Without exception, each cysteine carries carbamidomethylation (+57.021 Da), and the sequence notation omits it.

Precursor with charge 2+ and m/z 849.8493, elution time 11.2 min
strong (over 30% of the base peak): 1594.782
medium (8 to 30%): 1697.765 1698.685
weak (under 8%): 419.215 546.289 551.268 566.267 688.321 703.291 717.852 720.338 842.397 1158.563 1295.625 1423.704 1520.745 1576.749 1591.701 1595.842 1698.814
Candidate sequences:
  [Gln->pyro-Glu]-QQYSDQDYHSSTEK (0.60)
  anything else (0.40)
Neutral mass: 1697.684 Da
Identified fragments:
y5: 551.268
y6: 688.321
parent: 1698.685

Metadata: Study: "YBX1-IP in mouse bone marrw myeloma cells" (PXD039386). In terms of species, the sample is from Mus musculus. The sample: material: bone marrow myeloma cells; treatment: immunoprecipitation with anti-YBX1 antibody; extract: YBX1 immunoprecipitate, in-gel trypsin digest. The peptides result from digestion with trypsin. Fragmentation by CID; spectra measured on Q Exactive HF.